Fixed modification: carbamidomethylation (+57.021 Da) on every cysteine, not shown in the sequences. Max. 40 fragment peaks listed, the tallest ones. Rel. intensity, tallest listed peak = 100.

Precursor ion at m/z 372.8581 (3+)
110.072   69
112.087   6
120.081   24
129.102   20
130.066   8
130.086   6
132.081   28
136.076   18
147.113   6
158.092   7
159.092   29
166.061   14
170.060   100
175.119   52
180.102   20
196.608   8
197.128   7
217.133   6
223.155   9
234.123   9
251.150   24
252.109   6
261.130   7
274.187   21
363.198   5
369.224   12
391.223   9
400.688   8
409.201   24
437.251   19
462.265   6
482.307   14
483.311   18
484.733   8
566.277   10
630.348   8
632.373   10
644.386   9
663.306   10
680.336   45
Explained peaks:
175.119  y1
274.187  y2
437.251  y3
680.336  y5
409.201  y6^2
158.092  y1-NH3
663.306  y5-NH3
400.688  y6-NH3^2
223.155  internal LH-CO
251.150  internal LH
252.109  internal HN
110.072  immonium H
112.087  immonium R-NH3
136.076  immonium Y
159.092  immonium W
Best match: WLHNEYVR (0.99)
PTMs: none
Precursor error: +1.1 ppm
Intensity explained: 48%
Backbone bonds with an ion: 5 of 7
Protein match: Protein unc-13 homolog B (UNC13B, O14795)
Location: 1042-1049
Order not fixed by the main ion series: W1-L2, N4-E5

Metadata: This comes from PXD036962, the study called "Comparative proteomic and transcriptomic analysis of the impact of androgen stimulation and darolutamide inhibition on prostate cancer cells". Source organism: Homo sapiens. Conditions of this sample: strain: VCaP; material: prostate cancer cell line. Digestion was done with trypsin. Spectra from Q Exactive Plus, fragmentation method HCD.